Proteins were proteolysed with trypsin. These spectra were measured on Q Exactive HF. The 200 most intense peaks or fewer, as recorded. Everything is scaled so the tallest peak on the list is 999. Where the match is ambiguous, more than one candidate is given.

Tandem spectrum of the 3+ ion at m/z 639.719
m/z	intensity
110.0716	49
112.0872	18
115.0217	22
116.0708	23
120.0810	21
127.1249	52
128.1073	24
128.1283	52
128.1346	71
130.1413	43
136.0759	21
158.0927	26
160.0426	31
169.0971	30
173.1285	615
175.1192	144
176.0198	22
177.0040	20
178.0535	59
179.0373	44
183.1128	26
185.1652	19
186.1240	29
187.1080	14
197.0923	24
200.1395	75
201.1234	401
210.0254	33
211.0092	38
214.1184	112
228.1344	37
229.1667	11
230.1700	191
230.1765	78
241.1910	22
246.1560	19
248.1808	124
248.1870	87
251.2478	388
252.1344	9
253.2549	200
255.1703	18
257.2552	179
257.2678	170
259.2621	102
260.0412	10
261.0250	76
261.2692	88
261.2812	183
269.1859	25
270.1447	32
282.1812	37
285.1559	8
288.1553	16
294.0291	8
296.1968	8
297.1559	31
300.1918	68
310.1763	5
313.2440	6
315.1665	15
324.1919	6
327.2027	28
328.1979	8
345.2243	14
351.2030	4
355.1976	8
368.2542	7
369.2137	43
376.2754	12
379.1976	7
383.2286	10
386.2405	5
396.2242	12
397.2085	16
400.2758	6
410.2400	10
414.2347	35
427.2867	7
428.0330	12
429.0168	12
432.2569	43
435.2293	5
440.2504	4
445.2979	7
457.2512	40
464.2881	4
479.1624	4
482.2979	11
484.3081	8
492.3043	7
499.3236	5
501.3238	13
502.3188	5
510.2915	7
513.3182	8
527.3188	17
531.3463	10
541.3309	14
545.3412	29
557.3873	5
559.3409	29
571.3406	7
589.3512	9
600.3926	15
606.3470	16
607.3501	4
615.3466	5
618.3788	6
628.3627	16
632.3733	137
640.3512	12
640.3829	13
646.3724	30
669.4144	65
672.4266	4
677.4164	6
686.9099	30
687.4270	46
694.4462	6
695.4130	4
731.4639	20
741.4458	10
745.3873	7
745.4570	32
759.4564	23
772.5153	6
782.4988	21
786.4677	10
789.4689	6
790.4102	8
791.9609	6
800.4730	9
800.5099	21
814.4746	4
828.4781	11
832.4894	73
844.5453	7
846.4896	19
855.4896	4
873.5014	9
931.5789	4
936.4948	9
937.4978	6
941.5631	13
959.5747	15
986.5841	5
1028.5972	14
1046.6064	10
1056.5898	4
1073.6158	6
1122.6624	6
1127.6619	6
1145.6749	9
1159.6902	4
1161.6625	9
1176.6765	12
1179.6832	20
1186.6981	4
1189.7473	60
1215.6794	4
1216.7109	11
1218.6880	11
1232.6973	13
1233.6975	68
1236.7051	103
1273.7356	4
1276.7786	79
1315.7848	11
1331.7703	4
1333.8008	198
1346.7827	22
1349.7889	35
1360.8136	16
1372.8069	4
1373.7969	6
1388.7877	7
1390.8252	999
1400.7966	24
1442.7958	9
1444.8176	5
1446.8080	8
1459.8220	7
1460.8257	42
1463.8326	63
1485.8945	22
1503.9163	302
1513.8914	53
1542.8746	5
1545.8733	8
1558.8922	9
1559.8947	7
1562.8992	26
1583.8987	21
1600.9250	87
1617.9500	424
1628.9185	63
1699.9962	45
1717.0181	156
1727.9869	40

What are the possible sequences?
1. SLVNLGGSK(+229.16)SISISVAR | 0.99

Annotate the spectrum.
112.0872 [Imm-R-NH3] | 127.1249 [reporter ion] | 128.1283 [reporter ion] | 128.1346 [reporter ion] | 130.1413 [reporter ion] | 158.0927 [y1-NH3] | 169.0971 [internal SV-H2O] | 173.1285 [a2] | 175.1192 [y1] | 183.1128 [b2-H2O] | 186.1240 [internal VN-CO] | 187.1080 [internal SV] | 200.1395 [internal NL-CO] | 201.1234 [b2] | 214.1184 [internal VN] | 228.1344 [internal NL] | 230.1700 [cleaved tag] | 246.1560 [y2] | 270.1447 [internal SIS-H2O] | 282.1812 [b3-H2O] | 285.1559 [internal NLG] | 288.1553 [internal SIS] | 300.1918 [b3] | 315.1665 [internal LGGS] | 327.2027 [internal LVN] | 328.1979 [y3-NH3] | 345.2243 [y3] | 386.2405 [a4] | 396.2242 [b4-H2O] | 397.2085 [b4-NH3] | 414.2347 [b4] | 427.2867 [internal SK(+229.16)-H2O] | 432.2569 [y4] | 445.2979 [internal SK(+229.16)] | 484.3081 [internal GSK(+229.16)-H2O] | 499.3236 [a5] | 502.3188 [internal GSK(+229.16)] | 510.2915 [b5-NH3] | 527.3188 [b5] | 545.3412 [y5] | 559.3409 [internal GGSK(+229.16)] | 589.3512 [internal GSK(+229.16)S] | 615.3466 [y6-NH3] | 632.3733 [y6] | 686.9099 [b12^2] | 745.4570 [y7] | 800.4730 [y14-H2O^2] | 814.4746 [y8-H2O] | 832.4894 [y8] | 1189.7473 [y9] | 1276.7786 [y10] | 1315.7848 [y11-H2O] | 1333.8008 [y11] | 1372.8069 [b12] | 1373.7969 [y12-NH3] | 1390.8252 [y12] | 1485.8945 [b13] | 1503.9163 [y13] | 1600.9250 [y14-NH3] | 1617.9500 [y14] | 1699.9962 [y15-NH3] | 1717.0181 [y15]

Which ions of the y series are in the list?
y1, y2, y3, y4, y5, y6, y7, y8, y9, y10, y11, y12, y13, y14 and y15.

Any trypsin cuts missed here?
Total missed: 1 (after K9).

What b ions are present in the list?
b2, b3, b4, b5, b12 and b13.

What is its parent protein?
Keratin, type II cytoskeletal 1 (KRT1, P04264, Homo sapiens), residues 66 to 82.